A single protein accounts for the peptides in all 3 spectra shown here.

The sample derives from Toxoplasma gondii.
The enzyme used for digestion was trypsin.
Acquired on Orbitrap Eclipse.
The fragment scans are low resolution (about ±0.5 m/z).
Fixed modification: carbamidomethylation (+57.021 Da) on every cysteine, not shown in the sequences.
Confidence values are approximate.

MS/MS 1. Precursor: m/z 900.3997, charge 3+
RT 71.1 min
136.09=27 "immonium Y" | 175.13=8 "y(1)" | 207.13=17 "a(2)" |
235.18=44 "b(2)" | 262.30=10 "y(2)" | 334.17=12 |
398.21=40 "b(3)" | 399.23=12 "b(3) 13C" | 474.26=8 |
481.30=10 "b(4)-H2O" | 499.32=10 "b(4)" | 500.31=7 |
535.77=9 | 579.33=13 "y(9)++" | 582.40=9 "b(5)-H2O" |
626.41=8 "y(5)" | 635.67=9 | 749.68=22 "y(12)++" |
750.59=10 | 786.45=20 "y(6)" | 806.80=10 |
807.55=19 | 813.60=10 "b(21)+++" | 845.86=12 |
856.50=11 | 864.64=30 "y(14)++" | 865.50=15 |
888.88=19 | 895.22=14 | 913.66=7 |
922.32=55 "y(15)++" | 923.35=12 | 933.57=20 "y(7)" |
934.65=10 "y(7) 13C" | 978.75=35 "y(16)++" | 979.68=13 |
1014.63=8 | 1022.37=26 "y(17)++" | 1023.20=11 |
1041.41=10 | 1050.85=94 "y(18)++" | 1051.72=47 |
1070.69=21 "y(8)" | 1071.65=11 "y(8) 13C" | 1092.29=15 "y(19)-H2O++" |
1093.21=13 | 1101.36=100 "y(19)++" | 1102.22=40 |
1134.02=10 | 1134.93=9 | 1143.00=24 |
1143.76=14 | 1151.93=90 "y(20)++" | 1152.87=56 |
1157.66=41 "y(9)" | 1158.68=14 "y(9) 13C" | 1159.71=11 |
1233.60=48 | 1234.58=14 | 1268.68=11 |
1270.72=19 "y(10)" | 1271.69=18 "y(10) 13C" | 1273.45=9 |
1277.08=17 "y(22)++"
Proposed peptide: M(ox)SYTTGSIDDDNILSHFCHNISR - 99%

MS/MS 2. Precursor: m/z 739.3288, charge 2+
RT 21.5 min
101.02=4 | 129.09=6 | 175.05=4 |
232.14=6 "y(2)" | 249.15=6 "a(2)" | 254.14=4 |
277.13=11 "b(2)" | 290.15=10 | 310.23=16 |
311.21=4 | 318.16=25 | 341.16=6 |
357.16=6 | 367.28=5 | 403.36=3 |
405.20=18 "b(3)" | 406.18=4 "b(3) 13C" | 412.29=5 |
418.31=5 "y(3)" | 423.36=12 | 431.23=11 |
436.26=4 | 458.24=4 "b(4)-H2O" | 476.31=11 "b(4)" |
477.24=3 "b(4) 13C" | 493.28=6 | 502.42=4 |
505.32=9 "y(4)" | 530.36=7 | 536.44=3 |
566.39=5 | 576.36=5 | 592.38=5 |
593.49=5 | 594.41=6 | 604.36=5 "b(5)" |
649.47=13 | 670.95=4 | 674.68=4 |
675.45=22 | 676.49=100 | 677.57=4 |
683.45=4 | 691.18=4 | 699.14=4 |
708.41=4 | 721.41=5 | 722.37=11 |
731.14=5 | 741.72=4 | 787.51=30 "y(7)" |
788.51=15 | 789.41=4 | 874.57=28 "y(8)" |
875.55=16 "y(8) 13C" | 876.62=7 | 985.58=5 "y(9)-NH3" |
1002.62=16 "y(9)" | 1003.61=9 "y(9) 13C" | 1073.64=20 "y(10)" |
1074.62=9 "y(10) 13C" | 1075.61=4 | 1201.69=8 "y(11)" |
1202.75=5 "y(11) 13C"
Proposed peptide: M(ox)EQAQSPNASWGR - 99%

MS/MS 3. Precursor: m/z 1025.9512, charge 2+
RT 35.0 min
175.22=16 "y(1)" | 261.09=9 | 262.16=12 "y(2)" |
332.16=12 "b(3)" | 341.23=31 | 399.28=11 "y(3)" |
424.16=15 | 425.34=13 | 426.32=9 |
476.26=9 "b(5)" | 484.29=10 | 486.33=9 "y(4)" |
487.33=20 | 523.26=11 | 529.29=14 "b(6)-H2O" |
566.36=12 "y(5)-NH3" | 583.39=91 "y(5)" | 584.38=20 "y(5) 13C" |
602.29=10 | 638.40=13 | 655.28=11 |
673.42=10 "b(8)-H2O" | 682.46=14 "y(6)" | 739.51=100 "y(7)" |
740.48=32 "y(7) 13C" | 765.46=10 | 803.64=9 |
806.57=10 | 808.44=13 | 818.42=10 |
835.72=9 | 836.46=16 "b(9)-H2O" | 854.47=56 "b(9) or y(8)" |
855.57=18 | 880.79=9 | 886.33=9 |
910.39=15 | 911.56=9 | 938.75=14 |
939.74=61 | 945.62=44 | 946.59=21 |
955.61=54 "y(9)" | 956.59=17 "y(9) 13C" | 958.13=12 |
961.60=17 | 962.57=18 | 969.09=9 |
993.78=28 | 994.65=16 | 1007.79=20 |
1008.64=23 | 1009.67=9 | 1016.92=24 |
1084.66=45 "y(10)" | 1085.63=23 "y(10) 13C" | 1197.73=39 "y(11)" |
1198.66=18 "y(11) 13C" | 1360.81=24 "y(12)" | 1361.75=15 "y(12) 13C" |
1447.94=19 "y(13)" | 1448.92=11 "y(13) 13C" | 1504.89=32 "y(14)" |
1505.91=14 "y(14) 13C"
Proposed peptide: SEDGSAGSYLETDGVPSHSR - 99%

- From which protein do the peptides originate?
  Glucose-6-phosphate 1-dehydrogenase (TGME49_294200, A0A125YWK7).

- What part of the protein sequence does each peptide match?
  MSYTTGSIDDDNILSHFCHNISR (136-158), MEQAQSPNASWGR (159-171), SEDGSAGSYLETDGVPSHSR (346-365).

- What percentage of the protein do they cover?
  10% of the protein: 56 of 560 residues.